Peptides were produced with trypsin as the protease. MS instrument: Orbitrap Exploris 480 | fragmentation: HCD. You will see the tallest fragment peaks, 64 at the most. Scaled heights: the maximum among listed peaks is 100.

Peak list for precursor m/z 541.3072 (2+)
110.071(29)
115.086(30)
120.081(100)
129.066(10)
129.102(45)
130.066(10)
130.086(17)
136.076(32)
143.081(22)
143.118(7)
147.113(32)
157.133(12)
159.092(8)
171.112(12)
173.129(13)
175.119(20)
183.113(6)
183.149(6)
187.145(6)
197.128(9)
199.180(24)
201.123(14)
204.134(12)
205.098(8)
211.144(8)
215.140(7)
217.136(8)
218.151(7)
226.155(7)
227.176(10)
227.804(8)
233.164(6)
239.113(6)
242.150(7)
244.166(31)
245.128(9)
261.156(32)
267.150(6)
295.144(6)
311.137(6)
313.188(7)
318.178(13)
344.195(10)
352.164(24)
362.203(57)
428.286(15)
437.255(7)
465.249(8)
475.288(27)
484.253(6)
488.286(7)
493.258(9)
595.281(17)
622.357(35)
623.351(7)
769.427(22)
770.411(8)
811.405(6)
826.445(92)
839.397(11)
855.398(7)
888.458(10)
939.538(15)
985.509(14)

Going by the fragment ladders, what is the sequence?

The 2+ precursor at m/z 541.3072 corresponds to a neutral mass of 1080.600 Da.

y ions: C-terminus first, starting mass water plus a proton (19.018):
y1 147.113: +128.095 = K
y2 204.134: +57.021 = G
y3 261.156: +57.022 = G
y4 362.203: +101.047 = T
y5 475.288: +113.085 = L/I
y6 622.357: +147.069 = F
y7 769.427: +147.070 = F
y8 826.445: +57.018 = G
y9 939.538: +113.093 = L/I
Remaining mass between the last y ion and MH+: 142.07 = a mass that would fit A + A

Start at 1.007 (a proton) and follow the b series from the N-terminus:
b2 143.081: +142.074 = a mass that would fit A + A
b4 313.188: +170.107 = possibly A + V, or G + L/I (order not shown)

Partial sequence: {142.074}LGFFLTGGK. Any L could be I.

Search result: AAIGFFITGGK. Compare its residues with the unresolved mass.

142.074: AA, 142.074 by calculation
Peptide mass: 1080.597 Da (calculated).

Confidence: 0.99
What each peak is: 120.081 = imm F; 826.445 = y8; 362.203 = y4; 129.102 = y1-H2O; 622.357 = y6; 147.113 = y1; 261.156 = y3; 115.086 = a2; 475.288 = y5; 352.164 = internal GFF; 769.427 = y7; 143.081 = b2; 130.086 = y1-NH3; 939.538 = y9; 204.134 = y2; 171.112 = internal IG; 344.195 = y4-H2O; 197.128 = internal IT-H2O; 205.098 = internal GF; 465.249 = internal IGFF; 313.188 = b4; 242.150 = internal AIG; 143.118 = internal IG-CO; 215.140 = internal IT; 187.145 = internal IT-CO; 295.144 = internal FF; 267.150 = internal FF-CO